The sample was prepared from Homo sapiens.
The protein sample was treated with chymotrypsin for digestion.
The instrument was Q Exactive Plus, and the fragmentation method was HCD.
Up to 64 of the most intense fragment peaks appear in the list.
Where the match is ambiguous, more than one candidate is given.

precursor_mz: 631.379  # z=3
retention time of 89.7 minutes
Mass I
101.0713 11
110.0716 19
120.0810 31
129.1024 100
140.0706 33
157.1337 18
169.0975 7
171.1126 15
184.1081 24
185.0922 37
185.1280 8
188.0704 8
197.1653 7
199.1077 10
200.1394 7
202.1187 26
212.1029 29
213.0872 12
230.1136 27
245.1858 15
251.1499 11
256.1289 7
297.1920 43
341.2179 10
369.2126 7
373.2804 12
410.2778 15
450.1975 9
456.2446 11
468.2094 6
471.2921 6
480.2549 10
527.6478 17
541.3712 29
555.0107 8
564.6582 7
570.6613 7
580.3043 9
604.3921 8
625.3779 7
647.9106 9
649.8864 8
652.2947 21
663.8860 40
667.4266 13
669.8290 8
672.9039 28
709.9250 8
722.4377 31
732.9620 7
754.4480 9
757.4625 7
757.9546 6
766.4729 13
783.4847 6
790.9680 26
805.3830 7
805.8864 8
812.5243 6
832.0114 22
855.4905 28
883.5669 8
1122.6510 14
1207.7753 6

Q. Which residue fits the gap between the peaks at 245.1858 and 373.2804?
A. Gap 128.0946: lysine (K), residue mass 128.0950.

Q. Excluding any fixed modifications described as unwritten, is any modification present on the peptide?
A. Nope.

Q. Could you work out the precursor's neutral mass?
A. Result 1891.115 Da; calc: (m/z − 1.00728) × 3.

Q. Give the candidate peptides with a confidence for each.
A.
1. QTPTGLSPVKAGTLPAKLL 99%

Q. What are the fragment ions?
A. a1 (101.0713), a2 (202.1187), b2-H2O (212.1029), b2-NH3 (213.0872), b2 (230.1136), y2 (245.1858), int PTG (256.1289), int PAK (297.1920), int PTGL (369.2126), y3 (373.2804), int LPAK (410.2778), int PTGLS (456.2446), b5-NH3 (468.2094), y5 (541.3712), y17 3+ (555.0107), b6-H2O (580.3043), y12 2+ (604.3921), prec-H2O 3+ (625.3779), y13 2+ (647.9106), y15 2+ (732.9620), y16 2+ (783.4847), y8 (812.5243), y17 2+ (832.0114), y9 (883.5669), y12 (1207.7753)